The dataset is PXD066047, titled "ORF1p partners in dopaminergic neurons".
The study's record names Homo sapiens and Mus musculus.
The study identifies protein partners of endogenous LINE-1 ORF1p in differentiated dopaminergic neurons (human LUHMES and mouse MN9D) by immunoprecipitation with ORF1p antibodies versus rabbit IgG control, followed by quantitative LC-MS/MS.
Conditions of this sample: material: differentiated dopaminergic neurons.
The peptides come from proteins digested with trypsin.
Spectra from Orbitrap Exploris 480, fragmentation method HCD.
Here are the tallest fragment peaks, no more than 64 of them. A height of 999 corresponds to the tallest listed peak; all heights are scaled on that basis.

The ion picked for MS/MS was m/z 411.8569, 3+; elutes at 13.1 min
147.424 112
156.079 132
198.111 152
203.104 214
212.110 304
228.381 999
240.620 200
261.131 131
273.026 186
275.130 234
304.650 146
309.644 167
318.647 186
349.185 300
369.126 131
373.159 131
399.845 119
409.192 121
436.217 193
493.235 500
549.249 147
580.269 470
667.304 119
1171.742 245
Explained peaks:
| m/z | ion |
|---|---|
| 349.19 | y3 |
| 436.22 | y4 |
| 493.24 | y5 |
| 580.27 | y6 |
| 667.30 | y7 |
| 212.11 | b3^2 |
| 240.62 | b4^2 |
| 203.10 | b3-H2O^2 |
| 275.13 | b5-H2O^2 |
| 318.65 | b6-H2O^2 |
Proposed peptide: ERHGSSSGSSSR
Match confidence: 0.99
Modifications: none; Chemical formula: C45H76N20O21; Monoisotopic mass: 1232.5494 Da; Precursor mass error: -0.4 ppm; Cleavages seen: 7 of 11; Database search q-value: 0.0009; From protein: Hornerin (HRNR, Q86YZ3); Cleavage: one end was not made by the enzyme; Residues the ladder does not order: E1-H3, S10-R12